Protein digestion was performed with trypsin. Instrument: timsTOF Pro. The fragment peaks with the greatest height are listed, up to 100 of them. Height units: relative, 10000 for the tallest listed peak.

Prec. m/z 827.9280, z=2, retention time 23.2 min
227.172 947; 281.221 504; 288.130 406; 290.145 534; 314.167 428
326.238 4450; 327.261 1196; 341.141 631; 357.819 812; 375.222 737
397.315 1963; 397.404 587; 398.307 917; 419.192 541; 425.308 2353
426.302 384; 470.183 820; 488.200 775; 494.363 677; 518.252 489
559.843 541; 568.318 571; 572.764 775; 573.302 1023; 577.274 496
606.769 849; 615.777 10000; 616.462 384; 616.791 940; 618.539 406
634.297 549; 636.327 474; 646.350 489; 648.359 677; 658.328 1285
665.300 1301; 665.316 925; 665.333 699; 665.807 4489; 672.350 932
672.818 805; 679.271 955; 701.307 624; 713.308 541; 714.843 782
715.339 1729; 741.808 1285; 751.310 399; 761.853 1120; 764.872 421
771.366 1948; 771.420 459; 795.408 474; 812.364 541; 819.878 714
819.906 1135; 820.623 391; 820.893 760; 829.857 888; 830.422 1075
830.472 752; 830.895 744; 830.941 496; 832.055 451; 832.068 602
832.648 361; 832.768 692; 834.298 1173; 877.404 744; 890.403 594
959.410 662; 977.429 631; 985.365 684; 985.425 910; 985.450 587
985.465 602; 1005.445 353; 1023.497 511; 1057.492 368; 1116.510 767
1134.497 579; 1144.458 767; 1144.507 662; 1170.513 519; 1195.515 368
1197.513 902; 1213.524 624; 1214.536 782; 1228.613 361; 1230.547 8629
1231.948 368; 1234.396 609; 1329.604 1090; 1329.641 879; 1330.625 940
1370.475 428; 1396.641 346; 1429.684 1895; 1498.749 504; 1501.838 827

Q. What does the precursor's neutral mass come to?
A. Neutral mass: 1653.841 Da; formula: (m/z − 1.00728) × 2.

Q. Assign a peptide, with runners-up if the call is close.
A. LLVVPENEDKVEDR (99%)

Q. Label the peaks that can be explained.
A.
- y10^2, 615.78
- y10, 1230.55
- b3, 326.24
- b4, 425.31
- a4, 397.32
- b2, 227.17
- y11^2, 665.32
- y11, 1329.64
- y10-18^2, 606.77
- PENE internal, 470.18
- y12^2, 714.84
- y10-17 M+1, 1214.54
- PEN internal, 341.14
- y10-17, 1213.52
- y7, 890.40
- y3, 419.19
- PENEDK internal, 713.31
- y2, 290.15
- y4, 518.25
- y5, 646.35
Another precursor seems to contribute: EALLSSAVDHGSDEVK, 2+, precursor 828.90. Ions: b3 314.17, y3 375.22, y5 577.27, y6 634.30, b7 672.35, b8 771.42, y9 985.45, b10 1023.50